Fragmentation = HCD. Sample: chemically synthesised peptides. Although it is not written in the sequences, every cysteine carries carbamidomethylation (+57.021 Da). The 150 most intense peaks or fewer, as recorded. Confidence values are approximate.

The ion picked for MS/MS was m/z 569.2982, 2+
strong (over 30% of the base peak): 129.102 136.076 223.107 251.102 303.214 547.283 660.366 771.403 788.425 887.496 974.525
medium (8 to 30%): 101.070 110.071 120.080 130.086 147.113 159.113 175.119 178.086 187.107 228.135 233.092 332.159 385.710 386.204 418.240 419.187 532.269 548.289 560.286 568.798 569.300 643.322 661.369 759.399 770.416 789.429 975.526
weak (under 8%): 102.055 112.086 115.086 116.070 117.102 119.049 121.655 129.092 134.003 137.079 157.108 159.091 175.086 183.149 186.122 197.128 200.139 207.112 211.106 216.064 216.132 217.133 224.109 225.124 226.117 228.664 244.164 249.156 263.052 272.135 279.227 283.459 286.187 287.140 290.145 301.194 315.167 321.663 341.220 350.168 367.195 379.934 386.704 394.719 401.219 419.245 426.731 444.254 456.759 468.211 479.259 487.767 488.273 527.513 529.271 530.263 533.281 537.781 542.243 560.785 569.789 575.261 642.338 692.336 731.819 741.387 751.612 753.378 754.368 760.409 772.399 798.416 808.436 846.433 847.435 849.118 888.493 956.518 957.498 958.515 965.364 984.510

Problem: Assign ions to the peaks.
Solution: 136.076 [Imm-Y]; 660.366 [y5]; 788.425 [y6]; 223.107 [a2]; 129.102 [y1-18]; 251.102 [b2]; 547.283 [y4]; 974.525 [y8]; 303.214 [y2]; 887.496 [y7]; 771.403 [y6-17]; 569.300 [prec^2]; 233.092 [b2-18]; 386.204 [y6-17^2]; 418.240 [y3]; 789.429 [y6 iso1]; 159.113 [internal-SV-28]; 770.416 [y6-18]; 661.369 [y5 iso1]; 385.710 [y6-18^2]; 332.159 [b3-18]; 228.135 [internal-VQ]; 147.113 [y1]; 187.107 [internal-SV]; 130.086 [y1-17]; 975.526 [y8 iso1]; 548.289 [y4 iso1]; 101.070 [Imm-Q]; 888.493 [y7 iso1]; 315.167 [internal-SVQ]; 487.767 [y8^2]; 957.498 [y8-17]; 772.399 [y6-17 iso1]; 956.518 [y8-18]; 224.109 [a2 iso1]; 394.719 [y6^2]; 444.254 [y7^2]; 529.271 [y4-18]; 419.245 [y3 iso1]; 386.704 [y6-17^2 iso1]; 488.273 [y8^2 iso1]; 137.079 [Imm-Y iso1]; 286.187 [y2-17]; 341.220 [internal-VQL]; 272.135 [internal-DR]; 112.086 [Imm-R-17]; 200.139 [internal-VQ-28]; 350.168 [b3]; 102.055 [Imm-E]

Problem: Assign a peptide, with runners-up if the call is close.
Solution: YSVQLEDRK
How sure: 0.99

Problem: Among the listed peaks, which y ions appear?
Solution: y1, y2, y3, y4, y5, y6, y7 and y8.